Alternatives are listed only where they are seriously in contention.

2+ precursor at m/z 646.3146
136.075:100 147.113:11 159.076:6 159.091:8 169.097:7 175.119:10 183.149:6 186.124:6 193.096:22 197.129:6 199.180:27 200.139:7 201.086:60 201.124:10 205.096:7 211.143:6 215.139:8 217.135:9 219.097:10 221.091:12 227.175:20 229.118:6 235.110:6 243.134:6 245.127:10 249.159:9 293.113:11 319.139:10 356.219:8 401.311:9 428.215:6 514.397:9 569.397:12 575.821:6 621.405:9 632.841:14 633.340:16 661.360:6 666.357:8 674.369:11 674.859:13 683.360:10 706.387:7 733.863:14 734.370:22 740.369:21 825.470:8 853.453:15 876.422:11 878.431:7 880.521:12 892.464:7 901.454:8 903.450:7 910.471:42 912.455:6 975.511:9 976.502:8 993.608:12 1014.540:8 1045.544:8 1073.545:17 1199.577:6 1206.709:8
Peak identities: y2 +EA 219.097, b2 +FP 245.127, b9 740.369, b10 +I 853.453, b11 +G 910.471, b12 +Y 1073.545, y2-H2O 201.086, b11-H2O 892.464, a2 217.135, a12 1045.544, Imm-Y 136.075
Peptide matches:
  FPPLGGGGGIGYEA [probable, 85%]
Modified residues: none; Formula: C60H86N14O18; Monoisotopic mass: 1290.6245 Da; Mass error: -7.6 ppm; Share of listed intensity explained: 37%; Backbone bonds with an ion: 5 of 13; Precursor neutral mass: 1290.615 Da; Peptide ends: one end was not made by the enzyme

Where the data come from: This one is from Cricetulus griseus. Sample conditions: strain: CHO-K1 (monoclonal antibody producing); material: cells; medium: SFM-II; treatment: temperature shift to 31 °C. The protein sample was treated with trypsin for digestion. Data were collected with HCD fragmentation on Orbitrap Eclipse.